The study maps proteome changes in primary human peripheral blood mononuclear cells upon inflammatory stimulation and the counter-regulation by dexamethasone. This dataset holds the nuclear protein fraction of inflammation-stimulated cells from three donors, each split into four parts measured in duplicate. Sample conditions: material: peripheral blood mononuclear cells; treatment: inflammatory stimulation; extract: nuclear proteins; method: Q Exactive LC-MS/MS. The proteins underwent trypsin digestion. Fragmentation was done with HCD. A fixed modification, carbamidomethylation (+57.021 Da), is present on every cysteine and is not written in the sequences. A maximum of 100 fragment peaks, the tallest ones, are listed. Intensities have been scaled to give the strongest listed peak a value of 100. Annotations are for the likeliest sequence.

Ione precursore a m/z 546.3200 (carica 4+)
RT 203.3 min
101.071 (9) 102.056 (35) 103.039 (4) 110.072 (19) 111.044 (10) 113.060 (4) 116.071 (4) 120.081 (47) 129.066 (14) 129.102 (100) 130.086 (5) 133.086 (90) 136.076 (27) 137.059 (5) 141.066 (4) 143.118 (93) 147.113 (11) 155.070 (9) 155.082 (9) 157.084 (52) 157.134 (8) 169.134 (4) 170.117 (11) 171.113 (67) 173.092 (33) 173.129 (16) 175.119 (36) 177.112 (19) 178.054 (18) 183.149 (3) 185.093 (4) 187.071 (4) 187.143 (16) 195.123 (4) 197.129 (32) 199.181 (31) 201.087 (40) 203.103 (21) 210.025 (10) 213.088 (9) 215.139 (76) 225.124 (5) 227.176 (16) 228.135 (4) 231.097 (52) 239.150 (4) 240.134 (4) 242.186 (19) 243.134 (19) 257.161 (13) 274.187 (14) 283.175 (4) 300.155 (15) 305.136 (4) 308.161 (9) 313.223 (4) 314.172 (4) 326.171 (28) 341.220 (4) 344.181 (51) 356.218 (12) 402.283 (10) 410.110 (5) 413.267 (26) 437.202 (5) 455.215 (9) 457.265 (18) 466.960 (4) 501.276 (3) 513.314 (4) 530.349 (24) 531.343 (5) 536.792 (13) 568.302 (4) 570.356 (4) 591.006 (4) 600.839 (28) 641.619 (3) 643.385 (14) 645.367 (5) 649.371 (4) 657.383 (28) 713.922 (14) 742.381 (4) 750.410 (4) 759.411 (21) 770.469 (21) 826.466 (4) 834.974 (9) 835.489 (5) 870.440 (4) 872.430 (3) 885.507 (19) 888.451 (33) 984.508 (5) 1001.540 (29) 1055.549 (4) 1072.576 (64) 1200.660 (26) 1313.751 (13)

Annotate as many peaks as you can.
y1 +R at 175.119; y2 +V at 274.187; y3 +K at 402.283; y4 +Q at 530.349; y5 +D at 645.367; y6 +N at 759.411; y7 +E at 888.451; y8 +L at 1001.540; y8++ at 501.276; y9 +A at 1072.576; y9++ at 536.792; y10 +K at 1200.660; y10++ at 600.839; y11 +L at 1313.751; y11++ at 657.383; y12++ +I at 713.922; y13++ +L at 770.469; y14++ +E at 834.974; y15++ +T at 885.507; b2 +VA at 171.113; b3 +E at 300.155; y2-NH3 at 257.161; y4-NH3 at 513.314; y6-NH3 at 742.381; y7-H2O at 870.440; y8-NH3 at 984.508; y9-NH3 at 1055.549; y14-NH3++ at 826.466; a2 at 143.118; int(LKA) at 313.223; int(AEI) at 314.172; int(EIT-H2O) at 326.171; int(EIT) at 344.181; int(ELI) at 356.218; int(ITEL) at 457.265; imm. Q at 101.071; imm. E at 102.056

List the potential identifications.
VAEITELILKALENDQKVR, probability 90%

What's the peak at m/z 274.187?
m/z 274.187 is identified as y2, representing the last 2 residues (VR), charge 1+.

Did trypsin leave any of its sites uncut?
2, C-terminal to K10 and K17.

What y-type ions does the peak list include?
y1, y2, y3, y4, y5, y6, y7, y8, y9, y10, y11, y12, y13, y14 and y15.